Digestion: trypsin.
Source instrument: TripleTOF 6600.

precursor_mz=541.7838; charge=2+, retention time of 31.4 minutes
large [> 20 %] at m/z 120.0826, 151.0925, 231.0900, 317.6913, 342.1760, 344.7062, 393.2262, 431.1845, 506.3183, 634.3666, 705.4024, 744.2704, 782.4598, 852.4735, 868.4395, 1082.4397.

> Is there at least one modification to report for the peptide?
No, none.

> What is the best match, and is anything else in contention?
1. ETFAQLFAR, 99%

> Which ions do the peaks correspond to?
y7 at 852.4735; y4 at 506.3183; y6 at 705.4024; F immonium at 120.0826; y3 at 393.2262; y5 at 634.3666; y5^2+ at 317.6913; b4-H2O at 431.1845

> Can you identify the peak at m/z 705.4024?
You are looking at y6 at m/z 705.4024, which corresponds to the last 6 residues (AQLFAR), charge 1+.

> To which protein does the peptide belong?
Very long-chain fatty acid transport protein (T265_10158, A0A074Z3E0), residues 80 to 88 (other genes whose proteins hold it: 1).

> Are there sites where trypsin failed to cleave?
Count: 0.